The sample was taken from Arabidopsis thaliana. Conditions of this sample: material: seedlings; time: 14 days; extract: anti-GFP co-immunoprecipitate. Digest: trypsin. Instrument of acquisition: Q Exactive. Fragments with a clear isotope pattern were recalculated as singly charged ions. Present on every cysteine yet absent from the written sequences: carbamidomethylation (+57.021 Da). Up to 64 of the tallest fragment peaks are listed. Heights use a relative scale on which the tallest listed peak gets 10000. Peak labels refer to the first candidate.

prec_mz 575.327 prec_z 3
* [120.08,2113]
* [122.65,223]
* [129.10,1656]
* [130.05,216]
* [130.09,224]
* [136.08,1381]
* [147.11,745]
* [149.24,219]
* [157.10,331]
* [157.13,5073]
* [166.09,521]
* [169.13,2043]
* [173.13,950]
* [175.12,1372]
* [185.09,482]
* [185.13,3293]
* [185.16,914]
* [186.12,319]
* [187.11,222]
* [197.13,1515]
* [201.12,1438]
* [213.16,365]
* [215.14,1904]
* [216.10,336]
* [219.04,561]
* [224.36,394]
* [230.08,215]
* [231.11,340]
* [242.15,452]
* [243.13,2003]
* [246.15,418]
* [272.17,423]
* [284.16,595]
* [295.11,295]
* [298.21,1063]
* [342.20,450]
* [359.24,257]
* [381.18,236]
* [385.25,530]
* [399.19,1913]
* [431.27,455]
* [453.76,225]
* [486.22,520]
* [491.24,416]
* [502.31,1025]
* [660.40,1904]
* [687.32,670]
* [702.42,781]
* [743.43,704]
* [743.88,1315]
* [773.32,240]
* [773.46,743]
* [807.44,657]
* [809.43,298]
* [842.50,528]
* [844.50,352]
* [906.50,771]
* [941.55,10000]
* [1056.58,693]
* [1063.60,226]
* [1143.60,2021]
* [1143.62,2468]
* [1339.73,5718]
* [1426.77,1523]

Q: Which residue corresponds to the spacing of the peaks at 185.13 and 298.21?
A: The observed gap, 113.08, agrees with the residue mass of leucine or isoleucine (L/I), 113.08.

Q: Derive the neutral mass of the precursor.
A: 1722.959 Da [(m/z − 1.00728) × 3].

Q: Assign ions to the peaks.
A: y1 175.12; y3 431.27; y4 502.31; y6 702.42; y7 773.46; y8 844.50; y9 941.55; y10 1056.58; y11 1143.62; y13 1339.73; y14 1426.77; b2 185.13; b3 298.21; b4 385.25; a2 157.13; int(SP-CO) 157.10; int(PV-CO) 169.13; int(LS-CO) 173.13; int(SP) 185.09; int(VS) 187.11; int(PV) 197.13; int(LS) 201.12; int(SPV) 284.16; int(PVSD) 399.19

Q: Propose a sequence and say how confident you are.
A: AILSPVSDPAASIAQKR - confident, 99%

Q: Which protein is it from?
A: Pyruvate, phosphate dikinase 1, chloroplastic (PPDK, O23404), residues 76 to 92; it is shared, with other genes numbering 2.

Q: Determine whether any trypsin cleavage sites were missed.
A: 1 skipped, after K16.